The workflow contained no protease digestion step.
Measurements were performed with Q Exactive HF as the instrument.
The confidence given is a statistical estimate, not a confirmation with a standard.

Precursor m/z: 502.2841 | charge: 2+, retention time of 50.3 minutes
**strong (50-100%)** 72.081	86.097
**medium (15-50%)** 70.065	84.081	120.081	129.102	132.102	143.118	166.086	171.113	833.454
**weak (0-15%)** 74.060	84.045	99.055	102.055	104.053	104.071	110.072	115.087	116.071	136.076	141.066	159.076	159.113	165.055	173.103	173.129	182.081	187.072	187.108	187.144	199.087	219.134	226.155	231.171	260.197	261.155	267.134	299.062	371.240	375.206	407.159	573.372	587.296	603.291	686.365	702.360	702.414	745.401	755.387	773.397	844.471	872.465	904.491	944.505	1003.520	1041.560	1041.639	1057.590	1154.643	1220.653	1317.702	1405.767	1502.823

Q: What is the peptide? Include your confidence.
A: VAMERVSVL
Estimated confidence: 99%
Alternatives: -

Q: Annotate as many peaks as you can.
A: {"132.10": "y_1", "231.17": "y_2", "573.37": "y_5", "702.41": "y_6", "833.45": "y_7", "904.49": "y_8", "171.11": "b_2", "587.30": "b_5", "686.37": "b_6", "773.40": "b_7", "872.47": "b_8", "755.39": "b_7-H2O", "143.12": "a_2", "745.40": "a_7", "844.47": "a_8", "159.11": "int VS-CO", "187.11": "int VS", "72.08": "imm. V", "84.05": "imm. E-H2O", "86.10": "imm. L/I", "102.06": "imm. E", "104.05": "imm. M"}